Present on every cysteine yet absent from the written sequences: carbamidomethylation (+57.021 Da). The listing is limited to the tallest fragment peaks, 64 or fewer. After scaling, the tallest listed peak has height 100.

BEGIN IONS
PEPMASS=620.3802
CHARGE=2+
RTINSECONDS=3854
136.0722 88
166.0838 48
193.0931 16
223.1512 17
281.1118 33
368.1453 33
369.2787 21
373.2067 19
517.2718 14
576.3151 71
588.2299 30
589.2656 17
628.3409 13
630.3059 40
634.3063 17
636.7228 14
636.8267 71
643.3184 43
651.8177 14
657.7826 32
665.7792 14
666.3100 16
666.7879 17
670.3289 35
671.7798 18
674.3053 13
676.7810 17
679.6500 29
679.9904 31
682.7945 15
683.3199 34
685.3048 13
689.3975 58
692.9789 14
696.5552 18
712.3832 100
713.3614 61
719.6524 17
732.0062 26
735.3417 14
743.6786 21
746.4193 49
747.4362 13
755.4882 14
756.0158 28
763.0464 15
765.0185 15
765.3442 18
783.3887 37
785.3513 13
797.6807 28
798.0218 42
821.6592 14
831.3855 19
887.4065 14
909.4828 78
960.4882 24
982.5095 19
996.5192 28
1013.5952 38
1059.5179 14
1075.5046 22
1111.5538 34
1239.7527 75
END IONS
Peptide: LLDSVILLPEK
Posterior probability: 60%
Observed mass: 1238.746 Da
Peak identities:
373.2067	y3
1013.5952	y9
1239.7527	parent

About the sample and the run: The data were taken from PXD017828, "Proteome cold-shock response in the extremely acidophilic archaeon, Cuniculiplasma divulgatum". Species of origin: Cuniculiplasma divulgatum. The study asks how the acidophilic archaeon Cuniculiplasma divulgatum responds to a short cold shock. Triplicate exponential cultures grown at 37 °C were split; one half was placed at 0 °C for 3 h while the other half stayed at 37 °C, and intracellular proteomes were compared by label-free quantification. Recorded for this sample: strain: S5 (JCM 30642T); material: cells; medium: modified DSMZ medium 88. Proteins were digested with trypsin.